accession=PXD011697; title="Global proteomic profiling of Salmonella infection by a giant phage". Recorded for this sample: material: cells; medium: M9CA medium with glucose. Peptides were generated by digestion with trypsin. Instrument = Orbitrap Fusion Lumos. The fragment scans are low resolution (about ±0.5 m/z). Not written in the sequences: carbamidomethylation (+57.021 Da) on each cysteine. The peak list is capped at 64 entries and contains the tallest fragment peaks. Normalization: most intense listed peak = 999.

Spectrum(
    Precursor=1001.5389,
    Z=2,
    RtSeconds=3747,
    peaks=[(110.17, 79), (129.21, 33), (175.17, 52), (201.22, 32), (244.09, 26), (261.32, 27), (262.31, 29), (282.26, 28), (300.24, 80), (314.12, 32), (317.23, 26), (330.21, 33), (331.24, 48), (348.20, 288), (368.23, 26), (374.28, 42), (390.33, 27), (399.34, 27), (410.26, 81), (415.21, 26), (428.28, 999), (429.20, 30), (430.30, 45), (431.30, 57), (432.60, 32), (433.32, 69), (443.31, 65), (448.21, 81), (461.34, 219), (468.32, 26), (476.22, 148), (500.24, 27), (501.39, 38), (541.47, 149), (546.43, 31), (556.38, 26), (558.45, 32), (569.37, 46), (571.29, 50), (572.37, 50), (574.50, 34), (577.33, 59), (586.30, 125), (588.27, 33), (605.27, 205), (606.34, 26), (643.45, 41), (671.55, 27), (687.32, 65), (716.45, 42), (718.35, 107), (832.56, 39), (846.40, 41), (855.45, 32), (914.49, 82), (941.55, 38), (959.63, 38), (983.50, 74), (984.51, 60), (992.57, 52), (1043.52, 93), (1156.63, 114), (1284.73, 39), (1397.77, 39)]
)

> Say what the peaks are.
175.17 y1 +R, 390.33 y3 +QS, 586.30 y5 +PV, 687.32 y6 +T, 914.49 y8 +NI, 1043.52 y9 +E, 1156.63 y10 +L, 1284.73 y11 +K, 1397.77 y12 +L, 832.56 y14++ +HE, 476.22 b4, 605.27 b5 +E, 718.35 b6 +L, 846.40 b7 +K, 959.63 b8 +L, 244.09 y2-H2O, 569.37 y5-NH3, 588.27 b5-NH3, 941.55 b8-H2O, 448.21 a4, 577.33 a5, 992.57 p-H2O++, 110.17 H immonium, 606.34 b5 isotope

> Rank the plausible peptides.
(pyro)-QVQHELKLENITPVQSR, probability 0.98

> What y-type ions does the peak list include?
y1, y3, y5, y6, y8, y9, y10, y11, y12 and y14.

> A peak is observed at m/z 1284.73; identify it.
The identity of the m/z 1284.73 peak is y11: the last 11 residues (KLENITPVQSR), charge 1+.